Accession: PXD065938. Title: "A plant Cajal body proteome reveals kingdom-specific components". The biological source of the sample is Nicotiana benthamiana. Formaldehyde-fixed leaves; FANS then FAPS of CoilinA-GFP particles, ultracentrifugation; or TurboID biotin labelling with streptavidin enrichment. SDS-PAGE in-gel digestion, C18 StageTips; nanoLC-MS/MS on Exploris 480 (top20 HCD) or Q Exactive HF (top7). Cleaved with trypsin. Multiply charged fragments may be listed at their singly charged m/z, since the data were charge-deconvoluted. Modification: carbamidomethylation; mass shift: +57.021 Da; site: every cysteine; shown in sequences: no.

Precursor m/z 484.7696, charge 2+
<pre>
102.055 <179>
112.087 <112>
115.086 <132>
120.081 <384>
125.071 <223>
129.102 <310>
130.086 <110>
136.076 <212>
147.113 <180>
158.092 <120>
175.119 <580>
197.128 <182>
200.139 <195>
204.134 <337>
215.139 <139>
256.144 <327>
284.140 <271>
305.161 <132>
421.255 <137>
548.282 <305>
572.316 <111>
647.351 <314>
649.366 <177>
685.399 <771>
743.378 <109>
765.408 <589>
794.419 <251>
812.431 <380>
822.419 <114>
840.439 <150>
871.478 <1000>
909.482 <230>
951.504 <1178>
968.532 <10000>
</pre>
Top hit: RYVEVFR
Confidence: 99%
Close rivals: n/a
Formula: C45H69N13O11
Precursor mass error: +0.7 ppm
Bond coverage: 5 of 6
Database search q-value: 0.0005
Neutral mass: 967.525 Da
Stretches of unproven order: V3-E4
Assigned peaks: 175.119 (y1), 421.255 (y3), 649.366 (y5), 812.431 (y6), 548.282 (b4), 647.351 (b5), 794.419 (b6), 158.092 (y1-NH3), 305.161 (y2-NH3), 968.532 (p), 102.055 (imm(E)), 112.087 (imm(R-NH3)), 120.081 (imm(F)), 136.076 (imm(Y))